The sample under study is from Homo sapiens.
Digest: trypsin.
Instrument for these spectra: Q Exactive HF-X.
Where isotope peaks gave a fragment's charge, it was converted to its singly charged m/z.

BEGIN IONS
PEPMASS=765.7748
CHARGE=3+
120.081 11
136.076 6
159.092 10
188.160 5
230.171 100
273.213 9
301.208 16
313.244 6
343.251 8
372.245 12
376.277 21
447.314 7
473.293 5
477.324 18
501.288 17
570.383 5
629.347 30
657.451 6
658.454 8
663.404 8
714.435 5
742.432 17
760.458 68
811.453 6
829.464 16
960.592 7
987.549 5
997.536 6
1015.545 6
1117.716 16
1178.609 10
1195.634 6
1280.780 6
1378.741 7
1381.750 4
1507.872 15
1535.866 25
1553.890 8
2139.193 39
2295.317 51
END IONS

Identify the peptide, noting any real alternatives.
* [TMT6plex]-AAEQISWYK[TMT6plex]PWTK[TMT6plex] (very strong)

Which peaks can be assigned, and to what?
Y immonium = 136.076 | W immonium = 159.092 | intact tag = 230.171 | a1 = 273.213 | b1 = 301.208 | b2 = 372.245 | y1 = 376.277 | a3 = 473.293 | y2 = 477.324 | b3 = 501.288 | b4 = 629.347 | y3 = 663.404 | a5 = 714.435 | b5 = 742.432 | y4 = 760.458 | b6-H2O = 811.453 | b6 = 829.464 | a7 = 987.549 | b7-H2O = 997.536 | b7 = 1015.545 | y5 = 1117.716 | b8 = 1178.609 | y6 = 1280.780 | a9 = 1507.872 | b9 = 1535.866 | y8 = 1553.890 | precursor = 2295.317

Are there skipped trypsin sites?
None present.

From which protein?
Acyl-CoA synthetase short-chain family member 3, mitochondrial (ACSS3, Q9H6R3), residues 80 to 92.

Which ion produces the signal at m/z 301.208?
That peak, m/z 301.208, is b1: the first residue (A), charge 1+.

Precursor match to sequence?
The m/z calculates to 765.7750, so the error is -0.3 ppm.